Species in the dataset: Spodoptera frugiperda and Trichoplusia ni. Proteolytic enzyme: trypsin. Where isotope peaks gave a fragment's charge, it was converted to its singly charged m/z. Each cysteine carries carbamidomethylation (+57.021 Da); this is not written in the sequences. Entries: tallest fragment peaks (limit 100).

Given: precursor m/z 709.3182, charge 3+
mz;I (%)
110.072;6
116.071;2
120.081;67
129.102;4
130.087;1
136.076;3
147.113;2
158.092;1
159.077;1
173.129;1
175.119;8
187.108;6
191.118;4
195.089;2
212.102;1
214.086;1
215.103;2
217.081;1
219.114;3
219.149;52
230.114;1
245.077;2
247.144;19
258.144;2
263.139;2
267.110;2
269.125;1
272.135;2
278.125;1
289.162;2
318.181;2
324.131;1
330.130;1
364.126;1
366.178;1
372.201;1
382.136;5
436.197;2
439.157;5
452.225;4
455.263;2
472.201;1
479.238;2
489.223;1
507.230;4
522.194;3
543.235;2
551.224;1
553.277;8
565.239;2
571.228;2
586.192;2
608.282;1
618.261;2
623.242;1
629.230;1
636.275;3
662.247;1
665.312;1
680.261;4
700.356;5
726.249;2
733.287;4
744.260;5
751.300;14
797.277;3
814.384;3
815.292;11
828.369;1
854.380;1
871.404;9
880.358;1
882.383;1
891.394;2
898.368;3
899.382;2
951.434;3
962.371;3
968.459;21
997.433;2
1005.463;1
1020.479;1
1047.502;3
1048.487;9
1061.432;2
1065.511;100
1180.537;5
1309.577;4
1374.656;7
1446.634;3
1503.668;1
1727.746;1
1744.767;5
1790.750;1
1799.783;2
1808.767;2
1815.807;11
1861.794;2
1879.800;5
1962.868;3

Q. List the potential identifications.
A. VFAGTM[Oxidation]GHEDPPGNFTYNR (99%)

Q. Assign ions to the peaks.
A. {"175.12": "y1", "289.16": "y2", "452.23": "y3", "553.28": "y4", "814.38": "y6", "871.40": "y7", "968.46": "y8", "1065.51": "y9", "1180.54": "y10", "1309.58": "y11", "1446.63": "y12", "1503.67": "y13", "1808.77": "y16", "1879.80": "y17", "247.14": "b2", "318.18": "b3", "1061.43": "b10", "158.09": "y1-17", "272.14": "y2-17", "854.38": "y7-17", "951.43": "y8-17", "1047.50": "y9-18", "1048.49": "y9-17", "1744.77": "y16-64", "1790.75": "y16-18", "1815.81": "y17-64", "1861.79": "y17-18", "1962.87": "y18-64", "997.43": "b10-64", "219.15": "a2", "159.08": "internal GT", "191.12": "internal FA-28", "195.09": "internal GH", "212.10": "internal AGT-18", "217.08": "internal ED-28", "219.11": "internal FA", "230.11": "internal AGT", "245.08": "internal ED", "267.11": "internal HE", "269.13": "internal PGN", "324.13": "internal GHE", "364.13": "internal HED-18", "366.18": "internal PPGN", "382.14": "internal HED", "439.16": "internal GHED", "110.07": "Imm-H", "120.08": "Imm-F", "136.08": "Imm-Y"}

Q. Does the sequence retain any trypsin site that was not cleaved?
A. The peptide contains none.